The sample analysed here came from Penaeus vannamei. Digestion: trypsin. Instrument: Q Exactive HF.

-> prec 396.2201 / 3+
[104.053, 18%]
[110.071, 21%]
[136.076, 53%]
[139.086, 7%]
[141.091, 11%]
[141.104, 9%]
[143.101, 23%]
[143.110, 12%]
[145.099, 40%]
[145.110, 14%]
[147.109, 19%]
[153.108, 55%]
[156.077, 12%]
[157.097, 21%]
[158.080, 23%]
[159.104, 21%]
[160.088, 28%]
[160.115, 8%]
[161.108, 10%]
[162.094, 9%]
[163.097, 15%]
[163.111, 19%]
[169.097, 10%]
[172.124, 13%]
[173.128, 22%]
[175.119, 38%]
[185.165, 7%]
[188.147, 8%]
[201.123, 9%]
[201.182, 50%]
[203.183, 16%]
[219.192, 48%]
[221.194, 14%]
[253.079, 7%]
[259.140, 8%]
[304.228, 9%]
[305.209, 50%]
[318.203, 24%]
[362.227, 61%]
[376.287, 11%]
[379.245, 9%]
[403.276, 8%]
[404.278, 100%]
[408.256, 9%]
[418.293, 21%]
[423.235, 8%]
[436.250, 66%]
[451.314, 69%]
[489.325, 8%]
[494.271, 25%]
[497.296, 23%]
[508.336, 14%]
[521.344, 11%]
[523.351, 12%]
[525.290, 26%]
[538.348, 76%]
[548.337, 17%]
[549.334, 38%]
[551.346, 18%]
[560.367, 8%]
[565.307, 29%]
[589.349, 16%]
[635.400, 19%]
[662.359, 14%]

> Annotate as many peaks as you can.
136.08 [imm(Y)] | 175.12 [y1] | 259.14 [y2-NH3] | 305.21 [cleaved tag] | 362.23 [b1] | 423.24 [y3] | 494.27 [y4] | 497.30 [a2] | 525.29 [b2] | 565.31 [y5] | 662.36 [y6]

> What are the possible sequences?
1) [+304.2054]-GYPAAFTR - 0.99